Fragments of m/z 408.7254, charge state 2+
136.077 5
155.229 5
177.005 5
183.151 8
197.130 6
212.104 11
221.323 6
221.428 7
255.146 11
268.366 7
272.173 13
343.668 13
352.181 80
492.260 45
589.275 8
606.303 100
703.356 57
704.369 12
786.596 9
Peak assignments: 272.173 = y2; 492.260 = y4; 606.303 = y5; 703.356 = y6; 352.181 = y6^2; 255.146 = y2-NH3; 589.275 = y5-NH3; 343.668 = y6-NH3^2; 183.151 = a2; 212.104 = PN internal; 136.077 = imm Y
Candidates, best first: {"LPNGYPR": "99%"}
Modifications: none
Theoretical neutral mass: 815.4290 Da
Precursor mass error: +8.9 ppm
Cleavages seen: 4 of 6
Precursor neutral mass: 815.436 Da

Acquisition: In terms of species, the sample is from Homo sapiens. The fragmentation method was HCD.